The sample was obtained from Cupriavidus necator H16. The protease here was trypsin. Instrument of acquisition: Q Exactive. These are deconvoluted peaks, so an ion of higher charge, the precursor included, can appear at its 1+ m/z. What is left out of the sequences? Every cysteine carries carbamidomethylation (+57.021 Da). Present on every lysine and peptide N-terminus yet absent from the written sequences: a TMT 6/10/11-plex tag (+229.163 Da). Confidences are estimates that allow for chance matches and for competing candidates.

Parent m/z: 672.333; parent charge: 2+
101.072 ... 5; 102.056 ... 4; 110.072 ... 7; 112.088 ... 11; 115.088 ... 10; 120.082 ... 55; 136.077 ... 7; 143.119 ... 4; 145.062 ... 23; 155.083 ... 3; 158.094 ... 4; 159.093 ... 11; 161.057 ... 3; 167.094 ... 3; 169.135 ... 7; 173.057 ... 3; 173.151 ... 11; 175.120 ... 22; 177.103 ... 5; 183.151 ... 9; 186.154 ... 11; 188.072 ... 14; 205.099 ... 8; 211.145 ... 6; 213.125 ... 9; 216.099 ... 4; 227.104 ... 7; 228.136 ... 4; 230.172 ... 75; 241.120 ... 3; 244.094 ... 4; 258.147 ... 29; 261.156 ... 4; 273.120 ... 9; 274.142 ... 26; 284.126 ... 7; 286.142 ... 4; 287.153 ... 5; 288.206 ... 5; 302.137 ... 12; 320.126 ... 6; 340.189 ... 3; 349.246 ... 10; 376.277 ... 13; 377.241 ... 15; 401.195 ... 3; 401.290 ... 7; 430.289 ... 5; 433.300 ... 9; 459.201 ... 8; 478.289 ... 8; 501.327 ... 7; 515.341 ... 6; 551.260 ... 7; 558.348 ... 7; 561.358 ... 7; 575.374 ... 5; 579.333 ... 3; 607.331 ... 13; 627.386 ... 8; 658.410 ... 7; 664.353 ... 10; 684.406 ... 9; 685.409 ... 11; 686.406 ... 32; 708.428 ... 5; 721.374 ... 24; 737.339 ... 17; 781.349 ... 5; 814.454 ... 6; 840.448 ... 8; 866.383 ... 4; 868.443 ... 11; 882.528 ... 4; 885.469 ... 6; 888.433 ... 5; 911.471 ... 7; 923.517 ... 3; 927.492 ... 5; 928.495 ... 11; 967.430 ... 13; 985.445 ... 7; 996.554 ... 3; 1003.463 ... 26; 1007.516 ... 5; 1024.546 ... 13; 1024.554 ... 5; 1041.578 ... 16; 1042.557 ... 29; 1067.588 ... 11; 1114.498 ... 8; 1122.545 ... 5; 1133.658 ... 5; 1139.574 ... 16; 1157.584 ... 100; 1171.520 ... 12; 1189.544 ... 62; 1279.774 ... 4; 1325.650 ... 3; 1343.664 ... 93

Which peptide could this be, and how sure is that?
FTEGGFRDW
Posterior probability: 99%

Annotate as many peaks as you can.
205.10 is y1, 320.13 is y2, 737.34 is y6, 866.38 is y7, 967.43 is y8, 377.24 is b1, 478.29 is b2, 607.33 is b3, 664.35 is b4, 721.37 is b5, 868.44 is b6, 1024.55 is b7, 1139.57 is b8, 459.20 is y3-NH3, 1007.52 is b7-NH3, 1122.55 is b8-NH3, 349.25 is a1, 579.33 is a3, 840.45 is a6, 996.55 is a7, 1343.66 is p, 244.09 is int EGG, 102.06 is immonium E, 112.09 is immonium R-NH3, 120.08 is immonium F, 159.09 is immonium W, 230.17 is cleaved tag

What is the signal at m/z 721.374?
Peak m/z 721.374 -> b5: the first 5 residues (FTEGG), charge 1+.

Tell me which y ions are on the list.
y1, y2, y6, y7 and y8.

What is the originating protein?
Isocitrate dehydrogenase [NADP] (icd1, Q0K790), residues 236 to 244.

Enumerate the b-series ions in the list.
b1, b2, b3, b4, b5, b6, b7 and b8.